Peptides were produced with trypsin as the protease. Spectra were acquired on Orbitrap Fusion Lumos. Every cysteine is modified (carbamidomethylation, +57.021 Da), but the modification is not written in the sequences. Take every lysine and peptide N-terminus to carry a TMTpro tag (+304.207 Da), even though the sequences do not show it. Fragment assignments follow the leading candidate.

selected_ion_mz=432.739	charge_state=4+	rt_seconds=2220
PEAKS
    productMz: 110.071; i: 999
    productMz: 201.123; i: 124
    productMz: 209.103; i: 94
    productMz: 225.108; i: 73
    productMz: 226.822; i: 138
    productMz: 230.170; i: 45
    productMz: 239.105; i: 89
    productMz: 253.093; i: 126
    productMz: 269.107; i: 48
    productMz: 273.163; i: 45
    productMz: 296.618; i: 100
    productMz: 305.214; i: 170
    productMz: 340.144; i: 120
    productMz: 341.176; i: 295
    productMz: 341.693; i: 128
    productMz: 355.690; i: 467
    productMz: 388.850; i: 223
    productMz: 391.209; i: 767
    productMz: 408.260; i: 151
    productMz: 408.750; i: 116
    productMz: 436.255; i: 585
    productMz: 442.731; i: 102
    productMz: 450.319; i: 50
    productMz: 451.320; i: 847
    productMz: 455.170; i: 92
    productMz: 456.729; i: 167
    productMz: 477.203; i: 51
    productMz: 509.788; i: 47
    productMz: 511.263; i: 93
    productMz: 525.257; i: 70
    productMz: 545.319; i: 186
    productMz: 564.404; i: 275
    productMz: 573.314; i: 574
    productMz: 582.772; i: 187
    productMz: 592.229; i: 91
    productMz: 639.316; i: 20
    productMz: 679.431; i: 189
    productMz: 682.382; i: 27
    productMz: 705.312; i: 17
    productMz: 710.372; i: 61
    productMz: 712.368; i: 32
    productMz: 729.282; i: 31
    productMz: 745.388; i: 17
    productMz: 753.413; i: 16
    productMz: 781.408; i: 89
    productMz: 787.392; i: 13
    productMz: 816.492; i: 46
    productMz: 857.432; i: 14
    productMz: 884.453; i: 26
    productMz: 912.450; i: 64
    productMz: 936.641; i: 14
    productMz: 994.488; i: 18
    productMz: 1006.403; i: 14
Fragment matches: [(451.320, "y(1) +K"), (564.404, "y(2) +L"), (679.431, "y(3) +D"), (816.492, "y(4) +H"), (408.750, "y(4)++"), (509.788, "y(6)++ +AM"), (436.255, "b(1) +M"), (573.314, "b(2) +H"), (710.372, "b(3) +H"), (355.690, "b(3)++"), (781.408, "b(4) +A"), (391.209, "b(4)++"), (912.450, "b(5) +M"), (456.729, "b(5)++"), (525.257, "b(6)++ +H"), (582.772, "b(7)++ +D"), (388.850, "b(7)+++"), (639.316, "b(8)++ +L"), (408.260, "a(1)"), (545.319, "a(2)"), (682.382, "a(3)"), (753.413, "a(4)"), (884.453, "a(5)"), (209.103, "HA internal"), (253.093, "HD internal"), (269.107, "MH internal"), (340.144, "HAM internal"), (455.170, "AMHD internal"), (477.203, "HHAM internal"), (110.071, "H immonium"), (305.214, "cleaved tag")]
Top candidate: MHHAMHDLK
Confidence: 0.99
Molecular formula: C63[13C]14H124N18[15N]4O18S2 | Theoretical neutral mass: 1726.9256 Da | Bonds covered: 8 of 8 | Observed mass: 1726.927 Da | Stretches of unproven order: none